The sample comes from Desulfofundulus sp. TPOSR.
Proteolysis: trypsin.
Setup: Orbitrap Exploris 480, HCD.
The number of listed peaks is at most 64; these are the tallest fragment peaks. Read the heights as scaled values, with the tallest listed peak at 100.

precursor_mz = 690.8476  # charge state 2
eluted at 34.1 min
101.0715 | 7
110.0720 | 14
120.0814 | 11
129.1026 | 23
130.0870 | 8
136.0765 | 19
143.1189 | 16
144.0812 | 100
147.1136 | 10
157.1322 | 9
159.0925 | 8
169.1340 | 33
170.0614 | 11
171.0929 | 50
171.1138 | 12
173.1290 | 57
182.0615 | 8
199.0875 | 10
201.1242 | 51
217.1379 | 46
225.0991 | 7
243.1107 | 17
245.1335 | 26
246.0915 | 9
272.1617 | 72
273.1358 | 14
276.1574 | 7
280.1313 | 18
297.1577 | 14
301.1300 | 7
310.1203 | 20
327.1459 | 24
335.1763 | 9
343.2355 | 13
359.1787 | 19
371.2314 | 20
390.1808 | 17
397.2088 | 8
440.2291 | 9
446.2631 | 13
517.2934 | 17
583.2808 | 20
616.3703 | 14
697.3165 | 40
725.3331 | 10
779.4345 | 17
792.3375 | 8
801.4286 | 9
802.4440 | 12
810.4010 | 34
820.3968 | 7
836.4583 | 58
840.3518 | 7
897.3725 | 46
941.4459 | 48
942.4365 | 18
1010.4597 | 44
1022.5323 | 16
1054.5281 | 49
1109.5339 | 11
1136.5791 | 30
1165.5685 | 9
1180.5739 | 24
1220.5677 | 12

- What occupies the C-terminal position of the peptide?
  Serine, symbol S.

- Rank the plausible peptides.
  TVAVIGDSTFFHS - 99%

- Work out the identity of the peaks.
  110.0720 (immonium H) | 120.0814 (immonium F) | 173.1290 (a2) | 201.1242 (b2) | 225.0991 (y2-H2O) | 243.1107 (y2) | 272.1617 (b3) | 343.2355 (a4) | 371.2314 (b4) | 390.1808 (y3) | 725.3331 (y6) | 840.3518 (y7) | 897.3725 (y8) | 1010.4597 (y9) | 1109.5339 (y10) | 1180.5739 (y11)

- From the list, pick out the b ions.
  b2, b3 and b4.